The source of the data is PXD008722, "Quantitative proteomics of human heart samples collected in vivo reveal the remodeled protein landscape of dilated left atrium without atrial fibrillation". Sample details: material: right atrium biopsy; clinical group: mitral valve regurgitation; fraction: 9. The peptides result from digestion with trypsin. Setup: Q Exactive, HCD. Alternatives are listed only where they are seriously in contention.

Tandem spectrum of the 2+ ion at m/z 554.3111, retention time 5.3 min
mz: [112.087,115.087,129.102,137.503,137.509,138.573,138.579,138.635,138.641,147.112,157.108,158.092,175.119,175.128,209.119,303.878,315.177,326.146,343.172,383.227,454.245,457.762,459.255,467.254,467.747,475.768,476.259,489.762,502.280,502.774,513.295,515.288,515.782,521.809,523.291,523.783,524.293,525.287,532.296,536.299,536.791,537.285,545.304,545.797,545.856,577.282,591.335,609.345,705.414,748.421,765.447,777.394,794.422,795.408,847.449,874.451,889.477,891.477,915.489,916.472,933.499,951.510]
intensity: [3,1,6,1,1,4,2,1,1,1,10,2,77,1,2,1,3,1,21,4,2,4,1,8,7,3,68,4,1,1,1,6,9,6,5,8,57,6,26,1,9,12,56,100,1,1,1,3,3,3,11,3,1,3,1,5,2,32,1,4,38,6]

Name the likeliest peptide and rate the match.
1. RGEPHVTRR | 0.90

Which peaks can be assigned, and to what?
112.087 imm(R-17)
157.108 y1-18
158.092 y1-17
175.119 y1
315.177 a3
326.146 b3-17
343.172 b3
383.227 y6(2+)
467.254 b8(2+)
467.747 y8-17(2+)
476.259 y8(2+)
545.304 prec-18(2+)
545.797 prec-17(2+)
577.282 b5
591.335 internal-PHVTR
748.421 y6-17
765.447 y6
777.394 b7
915.489 b8-18
916.472 b8-17
933.499 b8
951.510 y8

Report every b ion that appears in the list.
b3, b5, b7 and b8.